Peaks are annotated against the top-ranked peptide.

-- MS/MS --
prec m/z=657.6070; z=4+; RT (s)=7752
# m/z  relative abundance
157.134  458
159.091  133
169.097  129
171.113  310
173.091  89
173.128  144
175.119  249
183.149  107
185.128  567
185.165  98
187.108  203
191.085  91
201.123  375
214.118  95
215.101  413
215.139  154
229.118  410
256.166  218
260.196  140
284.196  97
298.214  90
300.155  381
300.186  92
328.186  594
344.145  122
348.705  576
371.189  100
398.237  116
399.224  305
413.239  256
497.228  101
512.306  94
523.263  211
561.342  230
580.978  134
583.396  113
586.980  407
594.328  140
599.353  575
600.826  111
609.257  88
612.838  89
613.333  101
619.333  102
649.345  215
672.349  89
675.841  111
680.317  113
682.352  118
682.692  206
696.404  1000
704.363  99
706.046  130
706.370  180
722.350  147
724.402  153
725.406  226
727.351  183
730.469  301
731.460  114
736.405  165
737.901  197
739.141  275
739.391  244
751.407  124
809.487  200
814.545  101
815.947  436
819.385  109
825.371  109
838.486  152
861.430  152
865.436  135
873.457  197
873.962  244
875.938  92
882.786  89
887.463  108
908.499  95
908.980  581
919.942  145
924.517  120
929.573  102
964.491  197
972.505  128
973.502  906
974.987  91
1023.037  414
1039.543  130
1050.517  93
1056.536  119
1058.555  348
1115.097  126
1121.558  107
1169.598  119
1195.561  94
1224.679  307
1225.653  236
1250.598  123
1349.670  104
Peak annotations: y1+ +R at 175.119, y5+ at 599.353, y6+ +P at 696.404, y6++ at 348.705, y7+ +L at 809.487, y8+ +D at 924.517, y9+ +D at 1039.543, y11++ +GK at 612.838, y13++ +HI at 737.901, y15++ +GV at 815.947, y16++ +D at 873.457, y17++ +A at 908.980, y18++ +E at 973.502, y18+++ at 649.345, y19++ +V at 1023.037, y19+++ at 682.352, y20++ +A at 1058.555, y20+++ at 706.046, y21++ +L at 1115.097, b2+ +VD at 215.101, b3+ +L at 328.186, b4+ +A at 399.224, b5+ +L at 512.306, y18-H2O++ at 964.491, a2+ at 187.108, int LA-CO at 157.134, int AV at 171.113, int LA at 185.128, int DL-CO at 201.123, int DL at 229.118, int ALA at 256.166, int LAV at 284.196, int LAL at 298.214, int DLA at 300.155, int DDL at 344.145, int AVEA at 371.189, int DLAL at 413.239, y19+++ isotope at 682.692, y16++ isotope at 873.962
Proposed peptide: VDLALAVEADGVHIGKDDLPPEVVR
ID confidence: 99%
Formula: C116H191N31O38
Calculated mass: 2626.3966 Da
Precursor error: +0.9 ppm
Matched intensity: 59%
Bond coverage: 17 of 24
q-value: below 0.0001
Protein match: Thiamine-phosphate synthase 1 (thiE1, O66833)
Position in protein: 70-94
Taxon: Aquifex aeolicus

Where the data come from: Material from Aquifex aeolicus was analysed. Experimental condition: strain: VF5; material: cells; medium: SME mineral medium with H2/CO2 and thiosulfate; time: late exponential phase; extract: soluble fraction. Peptides were produced with trypsin as the protease. Instrument: Q Exactive, HCD.